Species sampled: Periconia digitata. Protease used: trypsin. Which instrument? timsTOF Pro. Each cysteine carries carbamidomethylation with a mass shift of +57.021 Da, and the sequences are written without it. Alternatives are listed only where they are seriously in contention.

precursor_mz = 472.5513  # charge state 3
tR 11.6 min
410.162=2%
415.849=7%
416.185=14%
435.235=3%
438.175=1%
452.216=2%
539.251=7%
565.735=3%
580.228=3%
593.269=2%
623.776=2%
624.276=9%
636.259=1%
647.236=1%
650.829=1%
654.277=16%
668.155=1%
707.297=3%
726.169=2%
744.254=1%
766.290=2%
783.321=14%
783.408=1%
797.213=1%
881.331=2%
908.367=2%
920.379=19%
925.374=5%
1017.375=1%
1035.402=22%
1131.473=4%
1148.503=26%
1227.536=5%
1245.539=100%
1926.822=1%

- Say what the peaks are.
  452.22,y3+
539.25,y4+
654.28,y5+
783.32,y6+
920.38,y7+
1035.40,y8+
1245.54,y10+
415.85,y10+++
766.29,y6-NH3+
1131.47,y9-NH3+
565.74,y9-H2O++
1227.54,y10-H2O+
707.30,int. PLDHED

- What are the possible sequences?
  AVPLDHEDSNYR
Conf.: near certain
Close rivals: n/a